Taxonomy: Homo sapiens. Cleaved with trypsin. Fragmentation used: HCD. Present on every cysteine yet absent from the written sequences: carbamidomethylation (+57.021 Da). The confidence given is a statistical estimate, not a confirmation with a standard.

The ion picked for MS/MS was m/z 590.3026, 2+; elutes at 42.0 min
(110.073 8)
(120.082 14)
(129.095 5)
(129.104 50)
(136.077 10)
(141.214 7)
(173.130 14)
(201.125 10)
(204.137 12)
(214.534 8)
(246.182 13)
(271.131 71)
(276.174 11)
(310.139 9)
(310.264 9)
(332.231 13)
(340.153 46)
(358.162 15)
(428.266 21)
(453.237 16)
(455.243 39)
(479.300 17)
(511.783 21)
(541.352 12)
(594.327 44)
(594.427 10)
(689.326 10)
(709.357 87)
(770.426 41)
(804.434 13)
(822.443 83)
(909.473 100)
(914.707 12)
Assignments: 204.137 y2; 332.231 y3; 479.300 y4; 594.327 y5; 709.357 y6; 822.443 y7; 909.473 y8; 455.243 y8(2+); 511.783 y9(2+); 271.131 b2; 358.162 b3; 129.104 y1-H2O; 804.434 y7-H2O; 340.153 b3-H2O; 453.237 b4-H2O; 173.130 int(LS-CO); 201.125 int(LS); 276.174 int(FK); 120.082 Imm-F
Peptide candidates:
  (ac)-DLSLDDFKGK | 99%
Molecular formula: C52H82N12O19; Species: Homo sapiens; Observed mass: 1178.591 Da; Residues whose order the peaks leave open: G9-K10